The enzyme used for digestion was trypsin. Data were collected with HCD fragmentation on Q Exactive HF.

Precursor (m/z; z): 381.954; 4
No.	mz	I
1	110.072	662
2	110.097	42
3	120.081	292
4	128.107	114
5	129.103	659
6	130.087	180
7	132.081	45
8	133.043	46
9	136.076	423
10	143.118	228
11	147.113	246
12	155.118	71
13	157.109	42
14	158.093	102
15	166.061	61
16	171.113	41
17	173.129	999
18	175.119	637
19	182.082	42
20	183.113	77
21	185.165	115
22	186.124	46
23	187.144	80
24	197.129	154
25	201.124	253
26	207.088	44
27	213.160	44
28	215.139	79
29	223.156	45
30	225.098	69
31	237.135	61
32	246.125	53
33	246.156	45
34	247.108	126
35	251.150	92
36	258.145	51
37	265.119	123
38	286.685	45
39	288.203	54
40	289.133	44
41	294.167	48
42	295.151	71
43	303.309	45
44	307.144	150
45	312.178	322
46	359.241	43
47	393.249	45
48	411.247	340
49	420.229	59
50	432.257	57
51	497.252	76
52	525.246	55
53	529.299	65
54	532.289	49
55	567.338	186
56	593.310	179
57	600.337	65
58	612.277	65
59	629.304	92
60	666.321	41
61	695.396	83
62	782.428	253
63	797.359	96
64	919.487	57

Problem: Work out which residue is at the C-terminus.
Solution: That is arginine (R).

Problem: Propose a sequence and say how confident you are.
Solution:
* TVEYLHSQGVVHR (near certain)

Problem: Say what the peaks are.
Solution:
- 173.129: a2
- 110.072: imm. H
- 175.119: y1
- 136.076: imm. Y
- 411.247: y3
- 312.178: y2
- 782.428: y7
- 201.124: b2
- 567.338: y5
- 158.093: y1-NH3
- 251.150: internal-LH
- 695.396: y6
- 183.113: b2-H2O
- 295.151: y2-NH3
- 225.098: internal-HS
- 237.135: internal-VH
- 919.487: y8
- 294.167: y2-H2O
- 223.156: internal-LH-CO
- 207.088: internal-HS-H2O
- 157.109: y1-H2O

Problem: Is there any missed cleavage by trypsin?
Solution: The peptide contains none.

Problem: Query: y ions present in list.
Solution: y1, y2, y3, y5, y6, y7 and y8.

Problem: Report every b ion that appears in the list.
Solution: b2.